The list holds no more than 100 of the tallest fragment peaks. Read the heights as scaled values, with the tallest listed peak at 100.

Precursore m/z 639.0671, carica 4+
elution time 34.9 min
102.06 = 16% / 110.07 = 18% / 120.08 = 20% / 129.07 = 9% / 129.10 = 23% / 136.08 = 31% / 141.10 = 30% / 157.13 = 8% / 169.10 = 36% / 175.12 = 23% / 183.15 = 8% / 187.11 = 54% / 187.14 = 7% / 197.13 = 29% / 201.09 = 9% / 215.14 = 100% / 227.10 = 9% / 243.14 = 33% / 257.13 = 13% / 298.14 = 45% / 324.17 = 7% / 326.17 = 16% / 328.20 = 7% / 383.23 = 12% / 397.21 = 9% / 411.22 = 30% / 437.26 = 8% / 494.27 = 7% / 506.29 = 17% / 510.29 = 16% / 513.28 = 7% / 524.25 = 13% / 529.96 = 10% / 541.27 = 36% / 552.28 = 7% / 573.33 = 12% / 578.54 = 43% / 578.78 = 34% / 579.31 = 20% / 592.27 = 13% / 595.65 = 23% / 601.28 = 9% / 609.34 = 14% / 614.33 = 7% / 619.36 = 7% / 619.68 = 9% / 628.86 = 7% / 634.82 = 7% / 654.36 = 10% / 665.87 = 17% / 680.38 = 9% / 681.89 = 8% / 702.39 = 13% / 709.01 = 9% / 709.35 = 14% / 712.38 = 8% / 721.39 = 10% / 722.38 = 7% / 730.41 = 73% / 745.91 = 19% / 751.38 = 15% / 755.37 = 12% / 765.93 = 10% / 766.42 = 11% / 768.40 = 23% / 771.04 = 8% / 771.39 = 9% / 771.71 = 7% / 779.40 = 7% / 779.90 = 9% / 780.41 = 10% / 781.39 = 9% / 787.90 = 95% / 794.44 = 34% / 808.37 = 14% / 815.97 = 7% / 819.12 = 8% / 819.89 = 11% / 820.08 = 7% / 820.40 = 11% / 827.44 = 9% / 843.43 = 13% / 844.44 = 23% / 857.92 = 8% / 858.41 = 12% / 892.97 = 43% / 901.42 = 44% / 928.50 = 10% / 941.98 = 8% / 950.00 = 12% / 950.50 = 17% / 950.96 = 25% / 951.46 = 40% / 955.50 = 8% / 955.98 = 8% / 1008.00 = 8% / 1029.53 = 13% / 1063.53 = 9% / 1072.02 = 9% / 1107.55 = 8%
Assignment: EIPAEIVYEDEHVMAFKDIHPA
ID confidence: 0.99
Alternatives: none
Modified residues: none
Mass error: +5.3 ppm
Share of listed intensity explained: 40%
Cleavages seen: 13 of 21
Source protein: Histidine triad (HIT) family protein (SAMN02745219_00078, A0A1M6AAM8)
Residues: 14-35
Termini: one end was not made by the enzyme
Order not fixed by the main ion series: E1-I2, P3-A4, E5-I6, D10-V13, M14-A15, P21-A22
Peak assignments: a2 215.14 | y2 187.11 | PAE internal 298.14 | y15²⁺ 901.42 | y20⁴⁺ 578.54 | y16²⁺+i 951.46 | y2-H2O 169.10 | y20⁴⁺+i 578.78 | b2 243.14 | Imm-Y 136.08 | b4 411.22 | y16²⁺ 950.96 | Imm-F 120.08 | Imm-H 110.07 | PAEIV internal 510.29 | a1 102.06 | y9 1029.53 | a4 383.23 | y13²⁺ 755.37 | y14²⁺ 819.89 | y15³⁺ 601.28 | y7 827.44 | y18²⁺ 1072.02 | y6 680.38 | y20³⁺ 771.04 | y4 437.26 | y3 324.17 | y5 552.28 | KDIH internal 494.27

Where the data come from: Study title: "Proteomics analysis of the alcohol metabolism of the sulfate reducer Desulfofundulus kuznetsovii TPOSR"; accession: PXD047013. Sample from Desulfofundulus sp. TPOSR. Cell pellets sonicated in Tris-HCl, reduced (DTT), denatured (urea), alkylated (acrylamide), protein aggregation capture on magnetic beads, trypsin digestion, C8 cleanup; nanoLC C18 50 min gradient, Orbitrap Exploris 480 MS/MS, label-free quantification. The sample: strain: TPOSR (DSM 110707); genome: GCF_011393055.1; material: cells; treatment: lactate (20 mM) as electron donor; time: mid-exponential phase. Protein cleavage by trypsin. Data were collected with HCD fragmentation on Orbitrap Exploris 480.